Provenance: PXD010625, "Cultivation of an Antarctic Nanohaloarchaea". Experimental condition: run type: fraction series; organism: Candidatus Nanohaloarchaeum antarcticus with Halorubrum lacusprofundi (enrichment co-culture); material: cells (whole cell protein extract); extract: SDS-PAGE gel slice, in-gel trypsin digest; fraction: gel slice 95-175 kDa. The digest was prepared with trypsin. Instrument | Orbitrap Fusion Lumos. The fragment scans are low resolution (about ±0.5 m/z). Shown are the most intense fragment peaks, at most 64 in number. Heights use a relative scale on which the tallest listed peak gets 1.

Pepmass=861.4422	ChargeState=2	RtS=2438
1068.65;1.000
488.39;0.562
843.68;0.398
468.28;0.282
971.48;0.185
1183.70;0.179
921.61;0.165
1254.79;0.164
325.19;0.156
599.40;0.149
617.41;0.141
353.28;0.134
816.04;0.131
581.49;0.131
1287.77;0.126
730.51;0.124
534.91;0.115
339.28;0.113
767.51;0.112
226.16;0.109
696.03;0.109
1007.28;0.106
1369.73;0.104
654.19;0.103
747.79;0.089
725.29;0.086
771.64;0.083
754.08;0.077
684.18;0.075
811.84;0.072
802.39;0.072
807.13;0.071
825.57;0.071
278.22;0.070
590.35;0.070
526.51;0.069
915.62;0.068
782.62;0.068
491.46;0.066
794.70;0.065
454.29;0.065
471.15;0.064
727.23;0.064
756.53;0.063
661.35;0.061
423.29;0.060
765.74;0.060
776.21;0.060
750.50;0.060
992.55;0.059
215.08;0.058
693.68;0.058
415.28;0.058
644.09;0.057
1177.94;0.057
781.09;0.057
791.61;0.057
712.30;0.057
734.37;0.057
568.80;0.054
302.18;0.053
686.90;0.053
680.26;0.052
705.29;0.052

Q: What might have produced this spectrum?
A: [-17.0265]-QGALDADPQLLEPIMK
Confidence in the match: near certain

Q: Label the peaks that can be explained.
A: 1068.65 is y9, 488.39 is y4, 843.68 is y7, 468.28 is b5, 1183.70 is y10, 1254.79 is y11, 325.19 is a4, 599.40 is y5-H2O, 617.41 is y5, 353.28 is b4, 730.51 is y6, 534.91 is y9^2, 1369.73 is y12, 825.57 is y7-H2O, 278.22 is y2, 992.55 is b10, 734.37 is b8-NH3

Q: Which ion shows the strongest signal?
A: m/z 1068.65: y9, the last 9 residues (PQLLEPIMK), charge 1+.

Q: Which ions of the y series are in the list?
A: y2, y4, y5, y6, y7, y9, y10, y11 and y12.